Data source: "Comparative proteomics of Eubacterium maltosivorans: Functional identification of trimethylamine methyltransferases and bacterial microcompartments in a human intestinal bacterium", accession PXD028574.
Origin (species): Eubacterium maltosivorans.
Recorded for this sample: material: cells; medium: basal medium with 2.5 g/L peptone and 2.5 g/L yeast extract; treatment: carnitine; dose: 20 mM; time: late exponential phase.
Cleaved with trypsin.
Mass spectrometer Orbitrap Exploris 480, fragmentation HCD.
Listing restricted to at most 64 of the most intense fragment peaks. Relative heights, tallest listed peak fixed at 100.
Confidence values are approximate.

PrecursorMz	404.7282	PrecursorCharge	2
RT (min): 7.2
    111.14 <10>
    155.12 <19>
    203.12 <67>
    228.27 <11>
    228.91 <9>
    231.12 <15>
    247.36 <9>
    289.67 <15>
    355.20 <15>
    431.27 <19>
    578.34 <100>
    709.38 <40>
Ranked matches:
1. VMFAGKR | confident
Mods: none
Chemical formula: C36H61N11O8S
Theoretical neutral mass: 807.4425 Da
Error: -0.8 ppm
Intensity explained: 82%
Cleavages seen: 3 of 6
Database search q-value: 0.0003
From protein: V-type ATP synthase subunit C (CPZ25_003370, A0A4P9C4P4)
Species: Eubacterium maltosivorans
Order not shown by the fragments: A4-R7
Explained peaks:
y5: 578.34
a2: 203.12
y6: 709.38
y4: 431.27
y5^2+: 289.67
b2: 231.12
y6^2+: 355.20